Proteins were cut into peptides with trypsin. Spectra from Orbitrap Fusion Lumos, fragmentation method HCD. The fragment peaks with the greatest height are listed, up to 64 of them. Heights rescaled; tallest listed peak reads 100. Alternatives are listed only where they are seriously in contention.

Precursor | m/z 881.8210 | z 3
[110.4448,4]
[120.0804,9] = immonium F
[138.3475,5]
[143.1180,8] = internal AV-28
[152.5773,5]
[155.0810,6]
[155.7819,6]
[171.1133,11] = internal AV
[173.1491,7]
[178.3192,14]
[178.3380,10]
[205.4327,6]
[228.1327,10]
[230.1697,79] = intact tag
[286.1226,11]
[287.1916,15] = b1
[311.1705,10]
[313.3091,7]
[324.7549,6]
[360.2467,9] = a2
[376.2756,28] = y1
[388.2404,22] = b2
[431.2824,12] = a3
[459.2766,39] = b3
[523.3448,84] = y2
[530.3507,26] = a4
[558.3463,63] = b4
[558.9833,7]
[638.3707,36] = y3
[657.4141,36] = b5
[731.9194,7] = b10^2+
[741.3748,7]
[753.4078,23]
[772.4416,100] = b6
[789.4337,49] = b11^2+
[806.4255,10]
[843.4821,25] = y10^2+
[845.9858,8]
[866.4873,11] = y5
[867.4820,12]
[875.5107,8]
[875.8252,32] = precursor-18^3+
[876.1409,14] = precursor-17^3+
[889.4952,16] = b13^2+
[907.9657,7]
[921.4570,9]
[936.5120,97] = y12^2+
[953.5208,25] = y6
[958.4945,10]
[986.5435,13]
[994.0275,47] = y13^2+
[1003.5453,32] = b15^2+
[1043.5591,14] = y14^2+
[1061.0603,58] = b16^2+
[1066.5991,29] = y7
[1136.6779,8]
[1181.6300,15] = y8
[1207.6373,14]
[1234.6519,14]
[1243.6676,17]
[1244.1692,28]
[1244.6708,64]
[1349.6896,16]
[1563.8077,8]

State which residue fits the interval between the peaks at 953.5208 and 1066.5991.
The step is 113.0783; leucine or isoleucine (L/I) has residue mass 113.0841 and matches it.

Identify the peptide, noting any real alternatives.
[TMT6plex]-GTAVVN[Deamidated]GEFK[TMT6plex]DLSLDDFK[TMT6plex]
Conf.: firm, 99%

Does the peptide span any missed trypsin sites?
1, namely after K10.

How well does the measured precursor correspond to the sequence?
Taking 881.8210 as the calculated m/z, the error equals 0.0 ppm.

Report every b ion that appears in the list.
b1, b2, b3, b4, b5, b6, b10, b11, b13, b15 and b16.